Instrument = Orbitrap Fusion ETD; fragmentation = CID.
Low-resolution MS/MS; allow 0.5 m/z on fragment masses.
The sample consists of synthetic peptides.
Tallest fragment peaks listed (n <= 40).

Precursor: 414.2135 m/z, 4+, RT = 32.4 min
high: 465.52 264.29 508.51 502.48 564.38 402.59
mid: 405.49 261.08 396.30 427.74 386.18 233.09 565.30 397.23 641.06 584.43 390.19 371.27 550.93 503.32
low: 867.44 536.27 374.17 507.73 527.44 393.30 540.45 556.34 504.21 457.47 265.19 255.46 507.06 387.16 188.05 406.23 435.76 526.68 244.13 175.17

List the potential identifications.
MELLC[+57.0215]HEVDPVRR
Certainty: very strong, 99%

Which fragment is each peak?
y1 (175.17), y4 (527.44), y4^2+ (264.29), y6^2+ (371.27), y7^2+ (435.76), y9^2+ (584.43), y10^2+ (641.06), y10^3+ (427.74), y11^3+ (465.52), y12^3+ (508.51), b2 (261.08), b3 (374.17), b7^2+ (457.47), b9^2+ (564.38), y12-H2O^3+ (502.48), a2 (233.09)

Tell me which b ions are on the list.
b2, b3, b7 and b9.

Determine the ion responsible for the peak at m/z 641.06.
The signal at m/z 641.06 is annotated y10^2+: the last 10 residues (LCHEVDPVRR), charge 2+.

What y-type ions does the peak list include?
y1, y4, y6, y7, y9, y10, y11 and y12.